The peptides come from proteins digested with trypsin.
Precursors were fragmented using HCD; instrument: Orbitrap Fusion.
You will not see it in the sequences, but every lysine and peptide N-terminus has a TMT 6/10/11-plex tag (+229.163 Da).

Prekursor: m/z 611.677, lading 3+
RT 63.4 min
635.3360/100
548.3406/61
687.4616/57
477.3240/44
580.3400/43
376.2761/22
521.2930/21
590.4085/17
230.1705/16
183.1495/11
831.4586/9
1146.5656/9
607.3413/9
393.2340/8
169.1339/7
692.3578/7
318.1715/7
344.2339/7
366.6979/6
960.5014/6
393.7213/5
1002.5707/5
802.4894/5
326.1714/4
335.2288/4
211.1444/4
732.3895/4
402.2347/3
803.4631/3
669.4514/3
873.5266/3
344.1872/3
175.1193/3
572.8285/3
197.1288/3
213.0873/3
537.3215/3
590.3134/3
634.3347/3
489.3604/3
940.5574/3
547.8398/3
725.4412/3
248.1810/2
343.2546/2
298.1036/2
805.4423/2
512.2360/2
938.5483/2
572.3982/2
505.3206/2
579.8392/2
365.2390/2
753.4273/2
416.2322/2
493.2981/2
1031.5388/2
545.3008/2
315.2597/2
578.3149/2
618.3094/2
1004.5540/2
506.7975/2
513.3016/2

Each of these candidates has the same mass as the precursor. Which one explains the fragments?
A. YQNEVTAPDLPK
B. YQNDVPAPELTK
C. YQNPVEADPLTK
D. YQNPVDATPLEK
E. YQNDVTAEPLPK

Answer: C, YQNPVEADPLTK. Series b and y, matched ions: 4 for A, 6 for B, 16 for C, 8 for D and 4 for E.

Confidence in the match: very strong
Fragment matches: 376.2761 y1, 477.3240 y2, 590.4085 y3, 687.4616 y4, 344.2339 y4^2+, 802.4894 y5, 873.5266 y6, 1002.5707 y7, 393.2340 b1, 521.2930 b2, 635.3360 b3, 732.3895 b4, 831.4586 b5, 960.5014 b6, 1031.5388 b7, 1146.5656 b8, 572.3982 y3-H2O, 669.4514 y4-H2O, 335.2288 y4-H2O^2+, 618.3094 b3-NH3, 365.2390 a1, 493.2981 a2, 607.3413 a3, 803.4631 a5, 169.1339 int. PV-CO, 183.1495 int. PL-CO, 197.1288 int. PV, 211.1444 int. PL, 213.0873 int. DP, 326.1714 int. PVE, 512.2360 int. PVEAD, 230.1705 intact tag